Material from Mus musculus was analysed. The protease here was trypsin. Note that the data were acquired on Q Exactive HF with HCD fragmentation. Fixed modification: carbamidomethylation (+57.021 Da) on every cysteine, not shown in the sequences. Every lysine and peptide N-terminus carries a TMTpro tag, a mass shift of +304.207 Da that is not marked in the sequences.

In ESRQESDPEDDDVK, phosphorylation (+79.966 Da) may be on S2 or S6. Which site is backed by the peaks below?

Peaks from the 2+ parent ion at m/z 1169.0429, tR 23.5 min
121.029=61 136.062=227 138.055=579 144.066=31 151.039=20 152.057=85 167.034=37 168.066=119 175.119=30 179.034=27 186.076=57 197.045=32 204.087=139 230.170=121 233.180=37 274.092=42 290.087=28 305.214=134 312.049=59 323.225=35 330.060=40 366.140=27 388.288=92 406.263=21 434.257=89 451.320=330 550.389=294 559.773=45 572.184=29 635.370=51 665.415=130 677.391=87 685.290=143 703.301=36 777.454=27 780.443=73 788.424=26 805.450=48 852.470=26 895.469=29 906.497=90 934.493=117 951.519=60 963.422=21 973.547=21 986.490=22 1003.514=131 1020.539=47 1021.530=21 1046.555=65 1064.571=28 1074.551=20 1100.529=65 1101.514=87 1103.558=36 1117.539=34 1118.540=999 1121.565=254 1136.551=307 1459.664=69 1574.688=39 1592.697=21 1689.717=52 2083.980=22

S6 carries the modification: ESRQES[+79.9663]DPEDDDVK. Judged by b3 at 677.391, b4 at 805.450 and b5 at 934.493, the fit is to S6 and not to S2.

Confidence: firm, 99%
Ion assignments: 305.214 cleaved tag | 406.263 a1 | 434.257 b1 | 451.320 y1 | 550.389 y2 | 559.773 b7-H3PO4²⁺ | 572.184 internal PEDDD | 665.415 y3 | 677.391 b3 | 777.454 a4 | 780.443 y4 | 788.424 b4-NH3 | 805.450 b4 | 895.469 y5 | 906.497 a5 | 934.493 b5 | 1003.514 b6-H3PO4 | 1103.558 y7-H2O | 1118.540 b7-H3PO4 | 1121.565 y7 | 1459.664 b10-H3PO4 | 1574.688 b11-H3PO4 | 1689.717 b12-H3PO4